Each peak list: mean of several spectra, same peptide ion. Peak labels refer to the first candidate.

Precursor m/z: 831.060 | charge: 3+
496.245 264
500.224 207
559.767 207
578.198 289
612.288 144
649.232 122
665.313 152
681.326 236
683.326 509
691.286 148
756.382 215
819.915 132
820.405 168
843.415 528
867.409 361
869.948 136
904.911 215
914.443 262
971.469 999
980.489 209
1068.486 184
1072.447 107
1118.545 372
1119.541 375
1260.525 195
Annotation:
y9: 971.469
y7: 843.415
b8: 683.326
y10 13C: 1119.541
y10: 1118.545
b10: 867.409
int. PSYDD: 578.198
y8: 914.443
y16(2+): 904.911
y6: 756.382
y10(2+): 559.767
b13: 1260.525
b8-H2O: 665.313
int. PSYDDL: 691.286
b7: 612.288
Assignment: STPAPSAAPSYDDLFGASLFDSFK
Match probability: 0.90
Modified residues: none | Chemical formula: C114H163N25O38 | Monoisotopic mass: 2490.1591 Da | Cleavages seen: 9 of 23 | Residues whose order the peaks leave open: S1-A7, P9-S10, Y11-D13, L19-K24

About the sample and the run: The material is from Zea mays. Fragment ions were generated by CID.